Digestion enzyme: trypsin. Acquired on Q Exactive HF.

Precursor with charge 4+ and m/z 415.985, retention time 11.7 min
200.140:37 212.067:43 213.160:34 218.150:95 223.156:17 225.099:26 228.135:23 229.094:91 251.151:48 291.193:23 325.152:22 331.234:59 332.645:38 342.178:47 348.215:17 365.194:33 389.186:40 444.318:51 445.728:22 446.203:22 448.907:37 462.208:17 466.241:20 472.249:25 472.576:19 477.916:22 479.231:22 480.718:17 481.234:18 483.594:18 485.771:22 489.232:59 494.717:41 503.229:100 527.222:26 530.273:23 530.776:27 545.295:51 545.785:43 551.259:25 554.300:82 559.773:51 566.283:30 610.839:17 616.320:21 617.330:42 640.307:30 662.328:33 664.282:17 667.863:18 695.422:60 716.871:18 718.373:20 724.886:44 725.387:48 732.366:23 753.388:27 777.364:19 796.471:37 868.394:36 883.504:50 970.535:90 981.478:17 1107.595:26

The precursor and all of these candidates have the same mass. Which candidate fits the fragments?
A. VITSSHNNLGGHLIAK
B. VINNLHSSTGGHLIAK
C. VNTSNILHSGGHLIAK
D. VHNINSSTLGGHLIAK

B, namely VINNLHSSTGGHLIAK.

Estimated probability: 0.99
Interpreted peaks:
  218.150 y2 +AK
  331.234 y3 +I
  444.318 y4 +L
  291.193 y5²⁺ +H
  695.422 y7 +GG
  348.215 y7²⁺
  796.471 y8 +T
  883.504 y9 +S
  970.535 y10 +S
  485.771 y10²⁺
  1107.595 y11 +H
  554.300 y11²⁺
  610.839 y12²⁺ +L
  667.863 y13²⁺ +N
  724.886 y14²⁺ +N
  483.594 y14³⁺
  213.160 b2 +VI
  200.140 y2-H2O
  545.295 y11-H2O²⁺
  545.785 y11-NH3²⁺
  342.178 internal INN
  365.194 internal NLH
  725.387 y14²⁺+i